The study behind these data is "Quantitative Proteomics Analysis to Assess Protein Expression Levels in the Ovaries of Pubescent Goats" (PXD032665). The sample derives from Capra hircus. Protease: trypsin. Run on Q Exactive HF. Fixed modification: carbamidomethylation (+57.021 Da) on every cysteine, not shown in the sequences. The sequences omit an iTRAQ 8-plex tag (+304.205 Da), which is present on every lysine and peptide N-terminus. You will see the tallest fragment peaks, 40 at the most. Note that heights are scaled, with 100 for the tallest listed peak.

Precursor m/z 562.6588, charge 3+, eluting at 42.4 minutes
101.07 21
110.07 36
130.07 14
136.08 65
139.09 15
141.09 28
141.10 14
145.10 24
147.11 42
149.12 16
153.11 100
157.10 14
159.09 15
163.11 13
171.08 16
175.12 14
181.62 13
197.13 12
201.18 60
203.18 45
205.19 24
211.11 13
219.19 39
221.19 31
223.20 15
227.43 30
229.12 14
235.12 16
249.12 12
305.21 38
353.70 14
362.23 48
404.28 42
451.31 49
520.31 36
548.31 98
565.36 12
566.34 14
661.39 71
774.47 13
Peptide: GWLLTSGTDK, probability 99%
PTMs: only the fixed ones; Elemental formula: C62[13C]14H124N18[15N]2O22; Backbone bonds with an ion: 6 of 9
Matched peaks:
101.07 21 ?
110.07 36 ?
130.07 14 ?
136.08 65 ?
139.09 15 ?
141.09 28 ?
141.10 14 ?
145.10 24 ?
147.11 42 ?
149.12 16 ?
153.11 100 ?
157.10 14 ?
159.09 15 immonium W
163.11 13 ?
171.08 16 ?
175.12 14 ?
181.62 13 ?
197.13 12 ?
201.18 60 ?
203.18 45 ?
205.19 24 ?
211.11 13 ?
219.19 39 ?
221.19 31 ?
223.20 15 ?
227.43 30 ?
229.12 14 ?
235.12 16 ?
249.12 12 ?
305.21 38 whole tag
353.70 14 y4-H2O^2
362.23 48 b1
404.28 42 ?
451.31 49 y1
520.31 36 a2
548.31 98 b2
565.36 12 ?
566.34 14 y2
661.39 71 b3
774.47 13 b4